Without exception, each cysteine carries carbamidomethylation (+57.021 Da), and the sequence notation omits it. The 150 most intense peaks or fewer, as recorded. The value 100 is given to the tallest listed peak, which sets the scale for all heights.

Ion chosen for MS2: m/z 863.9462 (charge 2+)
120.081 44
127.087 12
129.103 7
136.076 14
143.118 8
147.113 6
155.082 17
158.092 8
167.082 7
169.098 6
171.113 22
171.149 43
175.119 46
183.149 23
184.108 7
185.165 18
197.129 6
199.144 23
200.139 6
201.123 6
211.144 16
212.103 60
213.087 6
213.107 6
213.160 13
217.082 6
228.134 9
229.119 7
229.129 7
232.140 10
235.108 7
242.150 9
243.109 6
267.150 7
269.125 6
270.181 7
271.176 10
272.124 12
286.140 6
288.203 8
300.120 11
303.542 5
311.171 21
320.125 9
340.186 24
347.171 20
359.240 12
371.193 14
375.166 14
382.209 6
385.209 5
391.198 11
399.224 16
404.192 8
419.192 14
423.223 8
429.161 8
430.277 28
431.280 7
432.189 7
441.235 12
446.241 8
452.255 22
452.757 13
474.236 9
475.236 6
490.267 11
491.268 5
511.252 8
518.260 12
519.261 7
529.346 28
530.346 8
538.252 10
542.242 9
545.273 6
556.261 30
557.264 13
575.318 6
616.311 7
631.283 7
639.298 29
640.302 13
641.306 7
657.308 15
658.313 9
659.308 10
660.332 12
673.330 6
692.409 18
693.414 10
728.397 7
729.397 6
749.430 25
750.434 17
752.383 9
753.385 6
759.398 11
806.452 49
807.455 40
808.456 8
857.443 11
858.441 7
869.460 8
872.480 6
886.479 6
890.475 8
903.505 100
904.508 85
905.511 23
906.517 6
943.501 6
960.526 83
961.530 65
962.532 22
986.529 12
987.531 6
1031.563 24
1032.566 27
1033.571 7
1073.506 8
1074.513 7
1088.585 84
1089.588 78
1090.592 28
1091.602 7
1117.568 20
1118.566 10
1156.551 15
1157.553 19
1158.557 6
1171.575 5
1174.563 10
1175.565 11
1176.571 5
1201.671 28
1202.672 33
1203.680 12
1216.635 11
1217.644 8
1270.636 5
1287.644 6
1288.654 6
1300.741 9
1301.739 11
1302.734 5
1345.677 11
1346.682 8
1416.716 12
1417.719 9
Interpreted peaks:
175.119: y1
232.140: y2
660.332: y6
759.398: y7
872.480: y8
986.529: y9
1117.568: y10
1216.635: y11
1345.677: y12
1416.716: y13
212.103: b2
311.171: b3
382.209: b4
511.252: b5
158.092: y1-NH3
184.108: a2
213.107: b2 13C
987.531: y9 13C
1118.566: y10 13C
1217.644: y11 13C
1346.682: y12 13C
1417.719: y13 13C
Peptide matches:
- PNVAEVMNIVGEIEGR	99%
PTMs: none | Elemental formula: C73H123N21O25S | Theoretical neutral mass: 1725.8720 Da | Share of listed intensity explained: 13% | Bonds covered: 11 of 15 | Measured neutral mass: 1725.878 Da | Residues whose order the peaks leave open: P1-N2, G11-E14

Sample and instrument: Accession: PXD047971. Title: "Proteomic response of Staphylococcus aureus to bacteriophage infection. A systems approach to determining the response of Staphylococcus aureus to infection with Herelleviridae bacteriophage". The sample was obtained from Staphylococcus aureus. Recorded for this sample: strain: SA191REV (sequence type 239); material: cells; medium: LB. Enzymatic digestion was performed using trypsin. Data were collected on Q Exactive HF.